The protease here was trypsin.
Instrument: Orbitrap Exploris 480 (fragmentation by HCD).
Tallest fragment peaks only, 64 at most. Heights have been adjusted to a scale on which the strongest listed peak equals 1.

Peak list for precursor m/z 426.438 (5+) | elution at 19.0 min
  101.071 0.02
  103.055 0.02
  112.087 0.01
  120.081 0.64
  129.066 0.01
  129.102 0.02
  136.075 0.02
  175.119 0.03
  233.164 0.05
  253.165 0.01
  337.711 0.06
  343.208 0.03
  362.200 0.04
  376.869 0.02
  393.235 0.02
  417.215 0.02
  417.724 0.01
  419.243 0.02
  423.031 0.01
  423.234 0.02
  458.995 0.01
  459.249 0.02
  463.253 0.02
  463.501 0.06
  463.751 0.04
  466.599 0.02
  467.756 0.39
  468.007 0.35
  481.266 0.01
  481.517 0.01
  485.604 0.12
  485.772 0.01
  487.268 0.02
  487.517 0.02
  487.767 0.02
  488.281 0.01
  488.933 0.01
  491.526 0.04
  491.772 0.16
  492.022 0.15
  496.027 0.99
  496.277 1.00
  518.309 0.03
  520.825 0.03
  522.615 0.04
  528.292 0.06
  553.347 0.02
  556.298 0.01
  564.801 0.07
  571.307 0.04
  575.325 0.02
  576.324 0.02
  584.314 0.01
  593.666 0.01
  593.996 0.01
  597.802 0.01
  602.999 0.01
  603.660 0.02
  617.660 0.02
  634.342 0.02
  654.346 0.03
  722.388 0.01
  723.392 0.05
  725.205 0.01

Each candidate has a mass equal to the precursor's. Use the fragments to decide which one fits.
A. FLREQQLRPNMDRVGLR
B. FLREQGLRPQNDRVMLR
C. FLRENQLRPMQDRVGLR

Option B.

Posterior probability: 0.99
Fragment assignments:
ion	m/z
immonium Q	101.071
immonium R-NH3	112.087
immonium F	120.081
y1	175.119
a2	233.164
y5++	337.711
y9+++	376.869
y3	419.243
prec-NH3^5	423.031
prec-NH3^5 13C	423.234
y11+++	466.599
y12+++	485.604
y4	518.309
y13+++	528.292
y9++	564.801
y14+++	571.307
y10-NH3++	634.342